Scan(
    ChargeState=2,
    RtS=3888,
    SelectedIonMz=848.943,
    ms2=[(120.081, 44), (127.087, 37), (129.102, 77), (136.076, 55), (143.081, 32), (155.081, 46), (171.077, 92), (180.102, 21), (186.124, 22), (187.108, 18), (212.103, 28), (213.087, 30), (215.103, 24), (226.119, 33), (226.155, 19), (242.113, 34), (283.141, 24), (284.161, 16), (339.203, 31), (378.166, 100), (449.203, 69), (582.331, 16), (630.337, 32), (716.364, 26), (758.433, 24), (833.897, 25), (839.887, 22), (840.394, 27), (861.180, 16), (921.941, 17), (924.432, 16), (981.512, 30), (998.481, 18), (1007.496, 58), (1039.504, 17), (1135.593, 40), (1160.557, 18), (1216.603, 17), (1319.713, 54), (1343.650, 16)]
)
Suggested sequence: DVYAIKPGHPLQPDF - near certain
Mods: none; Molecular formula: C80H117N19O22; Matched intensity: 43%; Backbone bonds with an ion: 7 of 14; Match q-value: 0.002; From protein: Hydroxysteroid dehydrogenase-like protein 2 (HSDL2, Q6YN16); Protein positions: 258-272; Protein's organism: Homo sapiens; Precursor neutral mass: 1695.871 Da
Fragment annotation:
* 378.17 = b3
* 449.20 = b4
* 1007.50 = y9
* 136.08 = immonium Y
* 1319.71 = b12
* 120.08 = immonium F
* 1135.59 = y10
* 630.34 = int(PGHPLQ)
* 339.20 = int(PLQ)
* 981.51 = b9
* 716.36 = y6
* 215.10 = b2
* 187.11 = a2

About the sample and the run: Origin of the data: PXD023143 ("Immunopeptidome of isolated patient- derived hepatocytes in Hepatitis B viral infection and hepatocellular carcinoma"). Sample species: Homo sapiens. Sample conditions: extract: HLA-I bound peptides (immunoprecipitation). Peptides analyzed as is, no protease digest. Fragment spectra were generated by HCD and measured on Orbitrap Fusion Lumos.